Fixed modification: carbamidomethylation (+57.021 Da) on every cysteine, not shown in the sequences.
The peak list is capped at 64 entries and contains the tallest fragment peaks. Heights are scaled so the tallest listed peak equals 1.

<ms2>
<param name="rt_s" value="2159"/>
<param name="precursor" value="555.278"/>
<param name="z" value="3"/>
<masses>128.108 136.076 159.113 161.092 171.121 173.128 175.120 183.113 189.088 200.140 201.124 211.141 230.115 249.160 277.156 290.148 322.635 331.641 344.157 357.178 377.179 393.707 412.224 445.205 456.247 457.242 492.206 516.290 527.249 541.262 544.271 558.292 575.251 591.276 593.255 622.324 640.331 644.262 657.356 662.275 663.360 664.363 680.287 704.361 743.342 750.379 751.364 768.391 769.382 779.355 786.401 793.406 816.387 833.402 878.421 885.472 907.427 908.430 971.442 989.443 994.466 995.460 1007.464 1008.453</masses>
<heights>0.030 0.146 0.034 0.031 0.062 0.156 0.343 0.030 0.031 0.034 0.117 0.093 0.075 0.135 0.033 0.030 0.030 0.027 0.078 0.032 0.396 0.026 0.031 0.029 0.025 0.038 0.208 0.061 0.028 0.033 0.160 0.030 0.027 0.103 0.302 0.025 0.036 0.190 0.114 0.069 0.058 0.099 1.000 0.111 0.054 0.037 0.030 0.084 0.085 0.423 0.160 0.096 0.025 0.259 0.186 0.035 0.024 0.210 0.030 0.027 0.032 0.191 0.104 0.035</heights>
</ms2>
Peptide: VTTQNIEVVSTDSDR
Match probability: 0.99
Modified residues: none
Share of listed intensity explained: 65%
From protein: Large ribosomal subunit protein uL3 (rplC, Q57CQ8)
Organism: Brucella abortus
Measured neutral mass: 1662.812 Da
Order not shown by the fragments: V1-T2, T3-N5
Ions assigned: {"int. ST-CO": 161.09, "a2": 173.13, "y1": 175.12, "b2-H2O": 183.11, "int. ST": 189.09, "b2": 201.12, "int. TQ": 230.12, "y2": 290.15, "y6-H2O++": 331.64, "int. TQN": 344.16, "int. NIE": 357.18, "y3": 377.18, "b4-H2O": 412.22, "int. TTQN": 445.21, "int. NIEV": 456.25, "int. TQNI": 457.24, "y4": 492.21, "b5-NH3": 527.25, "b5": 544.27, "y5": 593.26, "b6-NH3": 640.33, "b6": 657.36, "y6-H2O": 662.28, "y6": 680.29, "b7-H2O": 768.39, "b7-NH3": 769.38, "y7": 779.36, "b7": 786.40, "y8": 878.42, "b8": 885.47, "y9": 1007.46}
Another precursor seems to contribute: LSDEFNVQR, 2+, precursor 554.28. Ions: y4 516.29, y5 663.36, y7 907.43, y8 994.47

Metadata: organism=Brucella abortus. Sample conditions: strain: 104-M; material: cells. Digestion of the proteins employed trypsin. MS used: Q Exactive.